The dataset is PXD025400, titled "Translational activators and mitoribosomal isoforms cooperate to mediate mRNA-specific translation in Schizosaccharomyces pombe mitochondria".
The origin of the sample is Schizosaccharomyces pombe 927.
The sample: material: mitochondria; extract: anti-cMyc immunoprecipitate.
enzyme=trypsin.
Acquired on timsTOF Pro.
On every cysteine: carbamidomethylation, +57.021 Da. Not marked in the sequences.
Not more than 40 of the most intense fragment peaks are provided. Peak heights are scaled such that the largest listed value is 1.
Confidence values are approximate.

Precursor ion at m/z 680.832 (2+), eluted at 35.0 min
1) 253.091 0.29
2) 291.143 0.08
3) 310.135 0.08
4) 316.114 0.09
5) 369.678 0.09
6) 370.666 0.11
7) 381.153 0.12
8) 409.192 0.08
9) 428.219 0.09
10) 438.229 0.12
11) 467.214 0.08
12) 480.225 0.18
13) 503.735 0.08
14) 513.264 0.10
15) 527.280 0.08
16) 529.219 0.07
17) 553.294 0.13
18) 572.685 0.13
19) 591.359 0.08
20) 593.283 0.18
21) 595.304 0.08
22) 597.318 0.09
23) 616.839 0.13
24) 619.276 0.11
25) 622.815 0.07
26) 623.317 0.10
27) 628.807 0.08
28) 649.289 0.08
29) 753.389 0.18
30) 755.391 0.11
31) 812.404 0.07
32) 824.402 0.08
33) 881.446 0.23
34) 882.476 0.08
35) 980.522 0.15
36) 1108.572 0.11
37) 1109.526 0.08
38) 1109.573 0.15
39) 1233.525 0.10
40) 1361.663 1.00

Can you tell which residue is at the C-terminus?
R, that is, arginine.

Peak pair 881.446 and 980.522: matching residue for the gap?
A gap of 99.076 fits valine (V), residue mass 99.068.

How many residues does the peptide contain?
Peptide length = 11 residues.

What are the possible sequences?
DHQVQSLQYSR
Conf.: confident

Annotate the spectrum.
253.091 (b2); 881.446 (y7); 480.225 (b4); 753.389 (y6); 980.522 (y8); 1109.573 (y9 13C); 381.153 (b3); 1108.572 (y9); 623.317 (y10^2+)

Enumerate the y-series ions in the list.
y6, y7, y8, y9 and y10.